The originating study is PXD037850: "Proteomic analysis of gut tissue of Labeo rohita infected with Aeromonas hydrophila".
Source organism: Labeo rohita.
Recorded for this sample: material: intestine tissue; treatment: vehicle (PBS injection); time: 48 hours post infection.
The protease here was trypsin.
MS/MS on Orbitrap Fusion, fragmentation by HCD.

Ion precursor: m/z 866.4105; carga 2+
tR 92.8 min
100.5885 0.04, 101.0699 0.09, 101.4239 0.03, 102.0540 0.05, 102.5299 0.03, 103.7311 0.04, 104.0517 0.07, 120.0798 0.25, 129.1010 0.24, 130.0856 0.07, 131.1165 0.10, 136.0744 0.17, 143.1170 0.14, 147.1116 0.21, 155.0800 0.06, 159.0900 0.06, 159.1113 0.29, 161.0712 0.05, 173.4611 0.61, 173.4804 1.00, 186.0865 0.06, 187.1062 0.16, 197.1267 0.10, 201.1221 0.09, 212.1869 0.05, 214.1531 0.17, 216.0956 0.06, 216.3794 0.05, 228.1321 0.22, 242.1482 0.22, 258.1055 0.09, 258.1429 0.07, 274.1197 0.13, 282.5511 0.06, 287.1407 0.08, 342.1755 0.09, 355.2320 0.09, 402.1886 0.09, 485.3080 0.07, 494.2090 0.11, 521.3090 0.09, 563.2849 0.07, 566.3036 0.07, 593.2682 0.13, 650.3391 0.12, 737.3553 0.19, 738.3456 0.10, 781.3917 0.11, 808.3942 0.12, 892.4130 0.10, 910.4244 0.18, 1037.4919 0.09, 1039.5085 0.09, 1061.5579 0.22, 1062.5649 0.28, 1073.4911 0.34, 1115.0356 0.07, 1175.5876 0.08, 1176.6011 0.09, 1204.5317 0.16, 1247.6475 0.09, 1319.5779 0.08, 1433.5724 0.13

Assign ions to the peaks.
y1+ +K 147.1116, y4+ +NFL 521.3090, y5+ +E 650.3391, y6+ +M 781.3917, y7+ +E 910.4244, y8+ +Y 1073.4911, y9+ +M 1204.5317, b2+ +SV 187.1062, y1-H2O+ 129.1010, y1-NH3+ 130.0856, y7-H2O+ 892.4130, a2+ 159.1113, int(LNN) 342.1755, Imm-E 102.0540, Imm-M 104.0517, Imm-F 120.0798, Imm-Y 136.0744

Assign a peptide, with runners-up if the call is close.
SVLNNMYEMENFLK (secure)

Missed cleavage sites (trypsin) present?
Zero missed sites.